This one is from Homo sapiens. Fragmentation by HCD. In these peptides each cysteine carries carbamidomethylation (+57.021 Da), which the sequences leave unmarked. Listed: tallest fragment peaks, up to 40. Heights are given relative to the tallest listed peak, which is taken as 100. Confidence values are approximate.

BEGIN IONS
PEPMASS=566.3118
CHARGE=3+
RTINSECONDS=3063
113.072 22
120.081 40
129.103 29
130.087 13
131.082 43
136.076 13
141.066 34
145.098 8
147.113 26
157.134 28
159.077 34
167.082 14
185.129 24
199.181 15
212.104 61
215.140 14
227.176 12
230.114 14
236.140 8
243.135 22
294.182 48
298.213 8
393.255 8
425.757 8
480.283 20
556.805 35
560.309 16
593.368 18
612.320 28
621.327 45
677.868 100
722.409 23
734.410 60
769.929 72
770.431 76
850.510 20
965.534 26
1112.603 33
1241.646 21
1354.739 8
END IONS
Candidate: GTALLEFDKELSVFK (secure)
PTMs: none; Share of listed intensity explained: 94%; Backbone bonds with an ion: 13 of 14; Residues the ladder does not order: G1-T2
Annotated peaks: 677.87 -> y11++, 770.43 -> y13++ isotope, 769.93 -> y13++, 212.10 -> b3-H2O, 734.41 -> y12++, 294.18 -> y2, 621.33 -> y10++, 131.08 -> a2, 120.08 -> F immonium, 556.81 -> y9++, 159.08 -> b2, 141.07 -> b2-H2O, 1112.60 -> y9, 129.10 -> y1-H2O, 157.13 -> int(AL-CO), 612.32 -> y10-H2O++, 147.11 -> y1, 965.53 -> y8, 185.13 -> int(AL), 722.41 -> y6, 243.14 -> int(LE), 1241.65 -> y10, 850.51 -> y7, 480.28 -> y4, 593.37 -> y5, 560.31 -> precursor-H2O+++, 199.18 -> int(LL-CO), 215.14 -> int(LE-CO), 230.11 -> b3, 130.09 -> y1-NH3, 227.18 -> int(LL), 298.21 -> int(ALL), 425.76 -> y7++, 1354.74 -> y11, 393.26 -> y3